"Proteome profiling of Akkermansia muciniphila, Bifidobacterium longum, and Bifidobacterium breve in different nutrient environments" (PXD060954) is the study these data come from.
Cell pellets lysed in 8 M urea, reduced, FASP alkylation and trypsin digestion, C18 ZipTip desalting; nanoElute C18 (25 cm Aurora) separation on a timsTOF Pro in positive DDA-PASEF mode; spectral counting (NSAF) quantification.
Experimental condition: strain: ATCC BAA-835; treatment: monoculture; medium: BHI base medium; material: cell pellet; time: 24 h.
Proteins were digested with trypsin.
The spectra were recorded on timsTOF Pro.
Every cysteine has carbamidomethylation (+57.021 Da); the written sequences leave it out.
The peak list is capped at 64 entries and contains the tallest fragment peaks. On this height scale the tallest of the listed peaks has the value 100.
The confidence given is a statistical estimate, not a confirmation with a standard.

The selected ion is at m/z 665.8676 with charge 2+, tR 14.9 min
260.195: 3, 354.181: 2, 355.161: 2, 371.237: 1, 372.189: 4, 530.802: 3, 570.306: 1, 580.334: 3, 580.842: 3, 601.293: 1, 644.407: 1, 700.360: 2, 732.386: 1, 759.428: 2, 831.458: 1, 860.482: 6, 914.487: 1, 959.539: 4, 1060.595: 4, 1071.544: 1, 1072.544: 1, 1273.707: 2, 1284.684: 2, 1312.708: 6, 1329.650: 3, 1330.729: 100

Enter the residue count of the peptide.
A total of 12 residues.

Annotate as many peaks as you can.
260.195,y2
644.407,y5
759.428,y6
860.482,y7
959.539,y8
1060.595,y9
530.802,y9^2
580.334,y10^2
1273.707,y11
372.189,b4
1071.544,b10
354.181,b4-H2O
355.161,b4-NH3
1330.729,precursor
1072.544,b10 M+1

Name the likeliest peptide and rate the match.
GNVTVTDRVELK
Confidence: firm

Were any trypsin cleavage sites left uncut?
n = 1; after R8.

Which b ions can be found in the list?
b4 and b10.

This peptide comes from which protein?
Polymer-forming cytoskeletal protein (Amuc_1454, B2UL03), residues 114 to 125.

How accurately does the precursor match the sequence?
From the calculated m/z, 665.8699, an error of -3.4 ppm follows.